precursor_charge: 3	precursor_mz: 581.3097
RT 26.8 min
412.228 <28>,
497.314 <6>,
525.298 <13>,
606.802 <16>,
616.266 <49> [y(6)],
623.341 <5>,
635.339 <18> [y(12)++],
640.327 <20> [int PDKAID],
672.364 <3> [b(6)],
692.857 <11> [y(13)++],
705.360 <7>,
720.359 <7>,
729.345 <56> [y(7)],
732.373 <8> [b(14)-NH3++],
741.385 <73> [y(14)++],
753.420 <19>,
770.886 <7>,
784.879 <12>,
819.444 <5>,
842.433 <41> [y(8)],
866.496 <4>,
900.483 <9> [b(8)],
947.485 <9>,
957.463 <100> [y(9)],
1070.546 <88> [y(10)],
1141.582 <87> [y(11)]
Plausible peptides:
#1 FLPDKAIDLID(-h2o)EAGSR (uncertain, 45%)
#2 FLPDKAIDLIDE(-h2o)AGSR (outside chance, 30%)
#3 FLPDKAIDLIDEAGS(-h2o)R (outside chance, 10%)
#4 none of these (outside chance, 15%)
Observed mass: 1740.907 Da

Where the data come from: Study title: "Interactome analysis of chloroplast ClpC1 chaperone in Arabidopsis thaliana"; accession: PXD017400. The sample under study is from Arabidopsis thaliana. In vivo substrate trapping of the chloroplast chaperone CLPC1 in Arabidopsis thaliana. Rosette leaf extracts from plants expressing STREPII-tagged CLPC1 wild type or a Walker B trap mutant were affinity purified and analysed by gel-slice LC-MS/MS to find enriched interactors. Sample conditions: material: rosette leaf, StrepTactin affinity eluate. Peptides were produced with trypsin as the protease. Instrument used: Q Exactive.